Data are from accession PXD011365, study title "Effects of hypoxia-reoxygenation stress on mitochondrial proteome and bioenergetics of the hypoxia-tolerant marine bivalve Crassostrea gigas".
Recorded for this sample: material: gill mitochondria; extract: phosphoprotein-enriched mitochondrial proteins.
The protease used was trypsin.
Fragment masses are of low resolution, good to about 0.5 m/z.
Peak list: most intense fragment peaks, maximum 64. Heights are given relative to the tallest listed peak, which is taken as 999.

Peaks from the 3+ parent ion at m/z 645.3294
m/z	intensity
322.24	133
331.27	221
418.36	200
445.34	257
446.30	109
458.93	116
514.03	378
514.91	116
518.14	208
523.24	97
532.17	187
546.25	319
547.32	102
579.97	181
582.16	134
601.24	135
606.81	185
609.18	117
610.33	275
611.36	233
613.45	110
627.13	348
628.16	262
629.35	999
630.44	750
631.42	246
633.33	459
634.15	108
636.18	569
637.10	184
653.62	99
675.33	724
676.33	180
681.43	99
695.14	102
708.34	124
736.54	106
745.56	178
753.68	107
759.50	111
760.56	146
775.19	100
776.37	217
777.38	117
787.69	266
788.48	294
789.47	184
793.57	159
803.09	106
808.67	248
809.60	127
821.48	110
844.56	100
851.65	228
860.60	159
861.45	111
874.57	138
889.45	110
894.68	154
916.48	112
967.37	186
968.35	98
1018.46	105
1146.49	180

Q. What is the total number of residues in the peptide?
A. The peptide has 17 residues.

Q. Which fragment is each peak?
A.
y_3: 331.27
y_4 or b_8++: 445.34
y_8++: 458.93
y_9++: 523.24
y_5: 546.25
y_5 13C: 547.32
y_10++: 579.97
b_6: 629.35
y_11++: 653.62
y_6: 675.33
y_6 13C: 676.33
b_12++: 695.14
b_13-H2O++: 736.54
b_13++: 745.56
b_7: 776.37
b_7 13C: 777.38
y_7: 788.48
y_7 13C: 789.47
b_14-H2O++: 793.57
y_15++: 860.60
b_8: 889.45
b_16++: 894.68
y_8: 916.48
b_9: 1018.46

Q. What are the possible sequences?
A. ITEEGVFLEQLETNPSK (prob. 99%)

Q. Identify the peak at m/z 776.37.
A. The peak at m/z 776.37 is b_7: the first 7 residues (ITEEGVF), charge 1+.

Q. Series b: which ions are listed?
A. b6, b7, b8, b9, b12, b13 and b16.

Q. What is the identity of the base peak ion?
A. What appears at m/z 629.35 is b_6, namely the first 6 residues (ITEEGV), charge 1+.